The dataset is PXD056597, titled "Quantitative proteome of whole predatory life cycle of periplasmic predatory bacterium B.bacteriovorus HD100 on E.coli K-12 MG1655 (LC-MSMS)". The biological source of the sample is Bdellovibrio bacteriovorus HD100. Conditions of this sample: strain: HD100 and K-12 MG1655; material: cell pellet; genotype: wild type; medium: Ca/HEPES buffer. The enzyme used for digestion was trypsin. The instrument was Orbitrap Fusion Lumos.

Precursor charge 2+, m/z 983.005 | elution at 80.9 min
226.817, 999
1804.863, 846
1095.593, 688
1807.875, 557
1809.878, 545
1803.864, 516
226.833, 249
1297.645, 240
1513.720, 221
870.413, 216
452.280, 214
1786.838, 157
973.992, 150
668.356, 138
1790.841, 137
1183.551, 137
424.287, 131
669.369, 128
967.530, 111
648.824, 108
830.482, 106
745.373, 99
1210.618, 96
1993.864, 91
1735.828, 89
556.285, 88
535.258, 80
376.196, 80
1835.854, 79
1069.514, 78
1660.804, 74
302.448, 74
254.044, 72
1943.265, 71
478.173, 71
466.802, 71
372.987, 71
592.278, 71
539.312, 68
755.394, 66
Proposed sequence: [TMTpro]-FSESDQANILYFAR 0.80 / [TMTpro]-FSESDQANLLYFAR 0.15
I/L variants: identical fragment masses.
Precursor neutral mass: 1963.995 Da
Ion assignments, taking the likeliest candidate:
  556.285 y4
  669.369 y5
  967.530 y8
  1095.593 y9
  1210.618 y10
  1297.645 y11
  1513.720 y13
  452.280 b1
  539.312 b2
  668.356 b3
  755.394 b4
  870.413 b5
  1069.514 b7
  1183.551 b8
  376.196 y3-NH3
  424.287 a1
  973.992 precursor-H2O^2